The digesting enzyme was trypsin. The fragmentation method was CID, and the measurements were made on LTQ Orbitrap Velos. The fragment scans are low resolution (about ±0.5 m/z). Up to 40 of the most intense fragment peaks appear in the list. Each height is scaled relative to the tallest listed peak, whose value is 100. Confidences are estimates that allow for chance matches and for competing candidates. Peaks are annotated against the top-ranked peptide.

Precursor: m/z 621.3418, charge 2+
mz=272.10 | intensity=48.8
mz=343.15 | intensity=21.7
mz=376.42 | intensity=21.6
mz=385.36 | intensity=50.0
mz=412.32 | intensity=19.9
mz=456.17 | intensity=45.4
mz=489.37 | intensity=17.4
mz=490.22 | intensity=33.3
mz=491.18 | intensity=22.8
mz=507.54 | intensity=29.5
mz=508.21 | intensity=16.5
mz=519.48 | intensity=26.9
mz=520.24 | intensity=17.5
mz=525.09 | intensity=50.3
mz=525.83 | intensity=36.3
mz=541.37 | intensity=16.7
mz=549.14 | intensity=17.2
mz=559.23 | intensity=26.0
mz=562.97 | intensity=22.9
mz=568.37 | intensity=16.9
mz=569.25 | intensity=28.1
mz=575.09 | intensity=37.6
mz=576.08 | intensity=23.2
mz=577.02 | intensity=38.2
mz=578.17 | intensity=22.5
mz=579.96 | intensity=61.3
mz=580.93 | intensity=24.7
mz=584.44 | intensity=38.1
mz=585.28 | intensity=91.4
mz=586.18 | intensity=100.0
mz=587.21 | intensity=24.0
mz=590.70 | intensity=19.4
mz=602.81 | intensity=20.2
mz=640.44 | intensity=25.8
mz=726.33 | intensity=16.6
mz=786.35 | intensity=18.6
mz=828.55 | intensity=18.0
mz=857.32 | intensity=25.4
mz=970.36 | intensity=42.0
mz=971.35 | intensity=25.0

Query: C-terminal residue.
That is arginine (R).

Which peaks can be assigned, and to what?
272.10: y2 +PR, 456.17: y4 +AI, 569.25: y5 +L, 640.44: y6 +A, 786.35: b8, 857.32: b9 +A, 970.36: b10 +I, 971.35: b10 iso1

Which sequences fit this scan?
GQLDSTALAIPR
Reliability: confident

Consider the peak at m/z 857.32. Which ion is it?
For m/z 857.32, the assignment is b9: the first 9 residues (GQLDSTALA), charge 1+.

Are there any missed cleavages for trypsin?
No.

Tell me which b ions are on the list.
b8, b9 and b10.